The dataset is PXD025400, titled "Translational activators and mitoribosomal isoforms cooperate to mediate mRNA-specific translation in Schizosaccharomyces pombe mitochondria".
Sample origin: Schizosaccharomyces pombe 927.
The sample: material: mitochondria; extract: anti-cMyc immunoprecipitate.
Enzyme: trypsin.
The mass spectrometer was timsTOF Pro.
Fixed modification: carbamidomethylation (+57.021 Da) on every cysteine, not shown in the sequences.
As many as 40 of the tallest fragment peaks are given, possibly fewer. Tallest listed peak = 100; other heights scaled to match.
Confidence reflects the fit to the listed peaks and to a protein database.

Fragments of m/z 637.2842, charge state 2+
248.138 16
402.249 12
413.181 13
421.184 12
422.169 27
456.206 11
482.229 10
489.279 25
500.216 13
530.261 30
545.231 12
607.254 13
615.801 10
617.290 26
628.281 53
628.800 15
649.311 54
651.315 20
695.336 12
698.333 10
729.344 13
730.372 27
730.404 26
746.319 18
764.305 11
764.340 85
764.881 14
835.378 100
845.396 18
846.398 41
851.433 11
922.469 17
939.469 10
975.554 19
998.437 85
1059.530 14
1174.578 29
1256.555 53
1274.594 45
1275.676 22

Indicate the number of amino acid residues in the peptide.
It contains 10 residues.

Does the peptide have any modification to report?
No.

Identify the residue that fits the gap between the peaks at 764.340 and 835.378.
Subtraction gives 71.038, which matches the residue mass of alanine (A) (71.037).

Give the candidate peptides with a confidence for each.
QFYADCSNLR
How sure: 99%
Competing matches: none found

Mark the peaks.
  248.138 a2+
  402.249 y3+
  421.184 b3-H2O+
  422.169 b3-NH3+
  489.279 y4+
  607.254 b5-H2O+
  628.281 prec-H2O++
  649.311 y5+
  746.319 y6-H2O+
  764.340 y6+
  835.378 y7+
  998.437 y8+

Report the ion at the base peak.
m/z 835.378 is labelled y7+, which refers to the last 7 residues (ADCSNLR), charge 1+.

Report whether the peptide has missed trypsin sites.
No missed cleavages.